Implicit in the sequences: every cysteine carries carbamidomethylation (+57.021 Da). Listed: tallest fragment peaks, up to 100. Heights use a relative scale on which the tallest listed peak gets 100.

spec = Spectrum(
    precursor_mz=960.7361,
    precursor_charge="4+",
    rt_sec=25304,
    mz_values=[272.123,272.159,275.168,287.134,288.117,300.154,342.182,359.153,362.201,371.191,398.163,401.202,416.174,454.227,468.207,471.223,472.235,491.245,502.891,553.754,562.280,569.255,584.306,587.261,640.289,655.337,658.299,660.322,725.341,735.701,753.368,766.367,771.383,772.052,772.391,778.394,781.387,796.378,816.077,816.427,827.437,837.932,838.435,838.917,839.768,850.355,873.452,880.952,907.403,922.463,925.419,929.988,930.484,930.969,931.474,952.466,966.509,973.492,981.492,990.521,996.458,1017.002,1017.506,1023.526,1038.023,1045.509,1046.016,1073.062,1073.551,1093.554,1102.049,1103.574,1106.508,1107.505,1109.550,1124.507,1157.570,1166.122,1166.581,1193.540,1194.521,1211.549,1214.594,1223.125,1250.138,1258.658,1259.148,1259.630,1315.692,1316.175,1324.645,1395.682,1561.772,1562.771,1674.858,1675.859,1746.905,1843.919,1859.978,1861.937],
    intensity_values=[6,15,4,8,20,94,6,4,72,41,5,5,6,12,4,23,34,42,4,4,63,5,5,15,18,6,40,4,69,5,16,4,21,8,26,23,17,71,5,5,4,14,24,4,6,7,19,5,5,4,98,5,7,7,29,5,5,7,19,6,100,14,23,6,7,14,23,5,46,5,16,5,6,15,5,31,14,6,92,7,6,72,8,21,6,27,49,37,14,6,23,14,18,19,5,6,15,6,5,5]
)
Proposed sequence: DALATDAIPLFHTSHGLTPMLEIALSQAEAYAESQK (0.99)
Chemical formula: C170H267N43O56S | Precursor mass error: +1.7 ppm | Share of listed intensity explained: 72% | Backbone bonds with an ion: 23 of 35 | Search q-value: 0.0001 | Protein match: MPN domain-containing protein (TRIADDRAFT_29978, B3S6U6) | Measured neutral mass: 3838.915 Da
Fragment matches: y9 (996.458) | y8 (925.419) | b3 (300.154) | b22^2+ (1166.581) | y11 (1211.549) | y3 (362.201) | y7 (796.378) | y6 (725.341) | y5 (562.280) | y4 (491.245) | b4 (371.191) | b7 (658.299) | b5 (472.235) | y10 (1124.507) | b18^2+ (931.474) | b24^2+ (1258.658) | y12 (1324.645) | b20^2+ isotope (1046.016) | PMLE internal (471.223) | b8 (771.383) | b23^2+ (1223.125) | ATD internal (288.117) | y18-17^2+ (981.492) | b7-18 (640.289) | b21^2+ (1102.049) | b8-18 (753.368) | y10-17 (1107.505) | b6 (587.261) | a3 (272.159) | b22-18^2+ (1157.570) | y13 (1395.682) | b20^2+ (1045.509) | b5-18 (454.227) | SQA internal (287.134) | y11-18 (1193.540) | SQAE internal (416.174) | y11-17 (1194.521) | y31-18^2+ (1675.859) | b18-18 (1843.919) | PML internal (342.182) | y10-18 (1106.508) | AEA internal (272.123) | y8-18 (907.403) | LATD internal (401.202) | b18 (1861.937) | PMLEI internal (584.306) | b17^2+ (880.952) | b6-18 (569.255) | b31^3+ (1093.554) | ATDA internal (359.153) | b18-18^2+ (922.463) | y2 (275.168) | y10-18^2+ (553.754)

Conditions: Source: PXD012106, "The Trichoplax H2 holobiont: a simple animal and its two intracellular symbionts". Derived from Trichoplax sp. H2. Sample details: material: whole animals. Digestion: trypsin. Setup: Q Exactive, HCD.